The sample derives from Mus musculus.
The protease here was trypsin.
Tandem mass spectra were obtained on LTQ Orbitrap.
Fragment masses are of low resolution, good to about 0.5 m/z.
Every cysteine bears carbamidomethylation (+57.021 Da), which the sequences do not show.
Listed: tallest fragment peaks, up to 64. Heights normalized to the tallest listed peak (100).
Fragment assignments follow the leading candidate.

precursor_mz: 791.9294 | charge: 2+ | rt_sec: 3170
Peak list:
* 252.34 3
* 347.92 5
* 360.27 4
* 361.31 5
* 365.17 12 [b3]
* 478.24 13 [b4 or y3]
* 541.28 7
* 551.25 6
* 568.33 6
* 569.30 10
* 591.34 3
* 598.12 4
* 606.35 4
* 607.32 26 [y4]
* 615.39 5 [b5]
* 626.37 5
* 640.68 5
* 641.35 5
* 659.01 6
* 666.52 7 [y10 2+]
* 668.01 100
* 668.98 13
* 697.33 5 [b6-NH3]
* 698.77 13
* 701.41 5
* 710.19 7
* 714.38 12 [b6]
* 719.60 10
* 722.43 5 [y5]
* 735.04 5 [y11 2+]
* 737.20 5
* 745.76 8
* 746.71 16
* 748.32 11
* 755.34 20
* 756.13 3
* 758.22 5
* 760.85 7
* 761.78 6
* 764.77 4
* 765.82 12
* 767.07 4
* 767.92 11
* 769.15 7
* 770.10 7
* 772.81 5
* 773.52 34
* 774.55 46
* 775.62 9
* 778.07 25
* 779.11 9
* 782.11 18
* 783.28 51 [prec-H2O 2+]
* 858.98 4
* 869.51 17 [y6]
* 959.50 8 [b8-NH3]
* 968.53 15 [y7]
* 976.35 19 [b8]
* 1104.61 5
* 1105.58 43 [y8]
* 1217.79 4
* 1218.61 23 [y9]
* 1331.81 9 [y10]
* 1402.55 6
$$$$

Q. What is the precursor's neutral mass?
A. 1581.844 Da, obtained as 2 × (m/z − 1.00728).

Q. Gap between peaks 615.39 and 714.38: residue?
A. For a gap of 98.99, the match is valine (V), with residue mass 99.07.

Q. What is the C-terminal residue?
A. Arginine, written R.

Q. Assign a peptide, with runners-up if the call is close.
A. NHLLHVFDEYK[+6.0201]R[+6.0201]
Estimated confidence: 99%
Alternative assignments: none found

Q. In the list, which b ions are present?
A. b3, b5, b6 and b8.